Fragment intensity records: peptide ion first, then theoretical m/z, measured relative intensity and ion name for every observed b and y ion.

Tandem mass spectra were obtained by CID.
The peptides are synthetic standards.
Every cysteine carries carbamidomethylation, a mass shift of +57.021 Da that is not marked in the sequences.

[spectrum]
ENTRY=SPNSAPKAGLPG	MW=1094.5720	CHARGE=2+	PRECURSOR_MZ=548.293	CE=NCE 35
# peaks
173.092;270 y2,
185.092;20 b2,
299.135;20 b3,
386.167;60 b4,
456.251;20 y10++,
457.204;290 b5,
462.251;30 b10++,
504.777;100 y11++,
510.777;70 b11++,
542.330;20 y6,
639.382;700 y7,
682.352;20 b7,
710.420;100 y8,
753.389;10 b8,
797.452;70 y9,
911.495;60 y10,
923.495;1000 b10

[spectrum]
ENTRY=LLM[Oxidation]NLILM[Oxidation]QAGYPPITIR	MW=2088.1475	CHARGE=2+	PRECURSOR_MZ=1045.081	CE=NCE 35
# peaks
389.251;120 y3,
599.388;20 y5,
696.440;1000 y6,
714.422;20 b6,
827.506;20 b7,
859.504;70 y7,
916.525;130 y8,
974.541;30 b8,
987.562;40 y9,
988.539;30 y17++,
1102.600;20 b9,
1115.621;30 y10,
1173.637;80 b10,
1230.658;50 b11,
1262.656;30 y11,
1375.740;80 y12,
1393.722;650 b12,
1488.824;20 y13,
1490.775;20 b13,
1700.911;80 b15,
1915.043;20 b17

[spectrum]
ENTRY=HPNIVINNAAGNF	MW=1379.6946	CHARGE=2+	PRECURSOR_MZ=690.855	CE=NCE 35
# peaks
235.119;120 b2,
280.129;90 y2,
337.151;150 y3,
337.703;40 b6++,
408.188;180 y4,
451.746;70 b8++,
462.246;140 b4,
479.225;110 y5,
487.264;360 b9++,
522.783;630 b10++,
551.294;210 b11++,
561.314;420 b5,
593.268;130 y6,
608.315;540 b12++,
674.398;1000 b6,
707.311;320 y7,
788.441;140 b7,
820.395;380 y8,
902.484;220 b8,
919.463;120 y9,
973.521;540 b9,
1044.558;630 b10,
1101.580;200 b11,
1146.590;90 y11,
1215.623;20 b12

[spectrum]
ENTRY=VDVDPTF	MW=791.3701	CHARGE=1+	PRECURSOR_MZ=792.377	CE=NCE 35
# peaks
267.134;70 y2,
314.171;30 b3,
364.187;1000 y3,
429.198;130 b4,
479.214;240 y4,
526.251;90 b5,
578.282;60 y5,
627.298;570 b6

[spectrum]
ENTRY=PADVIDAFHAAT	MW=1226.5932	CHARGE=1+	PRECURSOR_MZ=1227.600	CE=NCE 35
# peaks
383.193;20 b4,
399.199;20 y4,
496.277;30 b5,
546.267;40 y5,
611.304;70 b6,
617.304;60 y6,
682.341;40 b7,
732.331;50 y7,
829.409;70 b8,
845.415;20 y8,
944.484;60 y9,
966.468;450 b9,
1037.505;920 b10,
1059.510;30 y10,
1108.542;1000 b11